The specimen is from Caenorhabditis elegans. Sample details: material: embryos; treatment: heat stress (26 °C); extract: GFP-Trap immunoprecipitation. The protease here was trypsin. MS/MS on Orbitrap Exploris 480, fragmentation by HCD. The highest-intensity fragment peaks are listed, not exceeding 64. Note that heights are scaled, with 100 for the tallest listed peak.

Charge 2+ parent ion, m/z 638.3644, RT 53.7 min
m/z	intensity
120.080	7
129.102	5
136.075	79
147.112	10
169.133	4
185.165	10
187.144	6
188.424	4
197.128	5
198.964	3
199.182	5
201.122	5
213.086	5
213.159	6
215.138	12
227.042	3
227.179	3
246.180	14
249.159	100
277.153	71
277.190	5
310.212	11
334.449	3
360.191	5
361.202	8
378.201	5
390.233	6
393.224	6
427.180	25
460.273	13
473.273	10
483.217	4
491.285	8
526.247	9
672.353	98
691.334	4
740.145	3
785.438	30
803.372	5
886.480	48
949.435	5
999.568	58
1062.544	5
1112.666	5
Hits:
1. YLLTLPDVDVK: 0.99
Mods: none
Molecular formula: C60H98N12O18
Precursor mass error: +1.6 ppm
Intensity explained: 86%
Protein match: 26S proteasome non-ATPase regulatory subunit 10 (CELE_F40G9.17, C0Z1Y9)
Position in protein: 102-112
Protein's organism: Caenorhabditis elegans
Order not shown by the fragments: P6-D7
Ion assignments: 147.112 is y1; 246.180 is y2; 361.202 is y3; 460.273 is y4; 672.353 is y6; 785.438 is y7; 393.224 is y7^2+; 886.480 is y8; 999.568 is y9; 1112.666 is y10; 277.153 is b2; 390.233 is b3; 491.285 is b4; 129.102 is y1-H2O; 473.273 is b4-H2O; 249.159 is a2; 187.144 is int(LT-CO); 197.128 is int(LT-H2O); 213.086 is int(PD); 215.138 is int(LT); 427.180 is int(PDVD); 526.247 is int(PDVDV); 136.075 is immonium Y